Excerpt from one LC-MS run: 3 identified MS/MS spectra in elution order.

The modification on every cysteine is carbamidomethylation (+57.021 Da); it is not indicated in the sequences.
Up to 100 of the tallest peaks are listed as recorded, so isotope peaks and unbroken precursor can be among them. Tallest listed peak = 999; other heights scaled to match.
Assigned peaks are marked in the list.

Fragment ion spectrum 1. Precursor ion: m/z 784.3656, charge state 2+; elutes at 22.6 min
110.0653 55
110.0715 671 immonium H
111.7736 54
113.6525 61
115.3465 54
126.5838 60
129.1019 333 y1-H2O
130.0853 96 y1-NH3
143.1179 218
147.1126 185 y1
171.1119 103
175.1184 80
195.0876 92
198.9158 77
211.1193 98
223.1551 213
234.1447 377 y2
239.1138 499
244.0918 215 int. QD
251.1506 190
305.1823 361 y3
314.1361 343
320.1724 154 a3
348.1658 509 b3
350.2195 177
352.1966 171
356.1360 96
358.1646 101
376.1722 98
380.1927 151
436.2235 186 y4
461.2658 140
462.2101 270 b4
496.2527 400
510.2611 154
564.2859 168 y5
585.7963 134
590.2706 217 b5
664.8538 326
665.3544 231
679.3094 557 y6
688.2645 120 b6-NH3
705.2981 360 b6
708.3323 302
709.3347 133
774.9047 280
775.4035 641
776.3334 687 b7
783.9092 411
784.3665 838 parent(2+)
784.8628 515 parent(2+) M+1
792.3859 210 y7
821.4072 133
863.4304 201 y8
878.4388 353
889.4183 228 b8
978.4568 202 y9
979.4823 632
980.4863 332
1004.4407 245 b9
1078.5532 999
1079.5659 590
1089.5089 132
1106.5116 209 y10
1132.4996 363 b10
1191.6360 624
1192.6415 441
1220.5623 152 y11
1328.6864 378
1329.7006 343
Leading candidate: (-17.03)-QVHNQDAIDQMASK
How sure: firm, 99%
Also possible: none
Molecular formula: C64H102N20O24S
Theoretical neutral mass: 1566.7097 Da
Mass error: +4.5 ppm
Taxon: Anaerostipes caccae
Precursor neutral mass: 1566.717 Da

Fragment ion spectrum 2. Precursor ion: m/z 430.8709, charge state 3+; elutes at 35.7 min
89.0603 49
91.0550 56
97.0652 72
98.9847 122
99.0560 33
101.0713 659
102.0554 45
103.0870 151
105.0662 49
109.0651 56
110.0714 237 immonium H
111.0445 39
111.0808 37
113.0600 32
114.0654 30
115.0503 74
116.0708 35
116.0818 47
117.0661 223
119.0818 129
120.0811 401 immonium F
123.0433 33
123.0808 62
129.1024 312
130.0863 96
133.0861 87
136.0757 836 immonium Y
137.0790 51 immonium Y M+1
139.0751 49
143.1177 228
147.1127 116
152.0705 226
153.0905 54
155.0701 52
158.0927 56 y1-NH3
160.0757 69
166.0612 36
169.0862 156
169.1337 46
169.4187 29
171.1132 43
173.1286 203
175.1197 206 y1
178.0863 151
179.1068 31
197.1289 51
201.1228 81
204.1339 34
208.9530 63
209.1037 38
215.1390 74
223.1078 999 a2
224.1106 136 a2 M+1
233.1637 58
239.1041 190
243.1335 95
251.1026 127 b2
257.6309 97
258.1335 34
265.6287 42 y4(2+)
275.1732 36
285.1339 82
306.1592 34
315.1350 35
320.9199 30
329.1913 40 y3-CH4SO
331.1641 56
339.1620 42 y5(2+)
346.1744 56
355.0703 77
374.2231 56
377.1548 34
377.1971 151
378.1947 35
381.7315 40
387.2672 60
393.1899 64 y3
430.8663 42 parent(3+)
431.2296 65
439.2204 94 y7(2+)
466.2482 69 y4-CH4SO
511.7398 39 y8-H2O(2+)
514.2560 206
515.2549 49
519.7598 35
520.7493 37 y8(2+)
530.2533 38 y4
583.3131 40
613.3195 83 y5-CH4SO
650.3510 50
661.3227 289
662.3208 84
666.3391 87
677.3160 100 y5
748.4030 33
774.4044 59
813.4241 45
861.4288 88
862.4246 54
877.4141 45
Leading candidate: SYYSIFHAM(+15.99)R
How sure: firm, 98%
Also possible: none
Molecular formula: C59H83N15O16S
Theoretical neutral mass: 1289.5863 Da
Mass error: +3.5 ppm
Taxon: Anaerostipes caccae
Precursor neutral mass: 1289.591 Da

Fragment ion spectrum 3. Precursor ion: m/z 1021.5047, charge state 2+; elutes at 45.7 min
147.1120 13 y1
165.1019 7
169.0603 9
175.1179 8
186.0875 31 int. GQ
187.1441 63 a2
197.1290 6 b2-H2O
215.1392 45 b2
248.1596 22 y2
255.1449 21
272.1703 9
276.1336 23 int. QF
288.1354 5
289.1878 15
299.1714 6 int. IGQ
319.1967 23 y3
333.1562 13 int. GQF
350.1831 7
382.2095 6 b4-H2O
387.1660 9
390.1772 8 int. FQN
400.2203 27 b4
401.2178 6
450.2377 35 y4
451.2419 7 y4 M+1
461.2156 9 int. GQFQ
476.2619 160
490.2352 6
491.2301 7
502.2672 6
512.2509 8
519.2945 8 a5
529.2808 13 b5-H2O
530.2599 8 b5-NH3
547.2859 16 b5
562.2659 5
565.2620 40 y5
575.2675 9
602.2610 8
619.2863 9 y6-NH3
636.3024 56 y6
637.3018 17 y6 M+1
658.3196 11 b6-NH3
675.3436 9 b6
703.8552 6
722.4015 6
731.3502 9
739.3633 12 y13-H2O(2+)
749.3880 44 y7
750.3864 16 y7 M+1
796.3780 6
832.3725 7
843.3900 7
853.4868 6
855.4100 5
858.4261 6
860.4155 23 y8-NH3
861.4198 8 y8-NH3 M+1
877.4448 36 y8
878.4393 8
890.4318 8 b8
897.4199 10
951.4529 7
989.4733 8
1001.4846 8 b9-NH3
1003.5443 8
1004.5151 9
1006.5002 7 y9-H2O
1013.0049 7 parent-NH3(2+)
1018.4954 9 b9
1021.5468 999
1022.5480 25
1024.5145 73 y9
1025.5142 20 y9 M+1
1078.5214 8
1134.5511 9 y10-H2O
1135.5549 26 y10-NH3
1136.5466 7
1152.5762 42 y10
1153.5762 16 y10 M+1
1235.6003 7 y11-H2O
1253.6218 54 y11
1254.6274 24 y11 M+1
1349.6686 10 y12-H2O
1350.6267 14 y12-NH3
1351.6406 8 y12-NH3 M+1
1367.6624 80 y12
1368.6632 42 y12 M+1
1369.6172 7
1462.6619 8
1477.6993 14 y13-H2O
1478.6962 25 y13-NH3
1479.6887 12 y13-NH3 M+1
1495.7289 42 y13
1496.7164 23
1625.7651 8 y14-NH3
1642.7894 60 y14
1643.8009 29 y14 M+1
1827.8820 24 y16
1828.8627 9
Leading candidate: TIGQFQNTQFQLADMATK
How sure: firm, 99%
Also possible: none
Molecular formula: C89H140N24O29S
Theoretical neutral mass: 2040.9939 Da
Mass error: +0.5 ppm
Taxon: Anaerostipes caccae
Precursor neutral mass: 2040.995 Da

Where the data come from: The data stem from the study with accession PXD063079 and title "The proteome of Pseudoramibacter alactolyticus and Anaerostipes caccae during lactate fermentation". Species in the dataset: Anaerostipes caccae and Pseudoramibacter alactolyticus. Proteomics of the chain-elongating bacteria Pseudoramibacter alactolyticus and Anaerostipes caccae grown on lactate with added acetate. For P. alactolyticus, the effect of leaving out acetate on the soluble proteome was also tested by comparing cultures grown on lactate with and without acetate. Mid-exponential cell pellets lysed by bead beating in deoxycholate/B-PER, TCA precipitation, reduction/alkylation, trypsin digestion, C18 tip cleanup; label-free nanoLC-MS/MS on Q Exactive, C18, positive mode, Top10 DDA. Sample conditions: material: cells; time: mid-exponential phase. The enzyme used for digestion was trypsin. MS/MS on Q Exactive, fragmentation by HCD.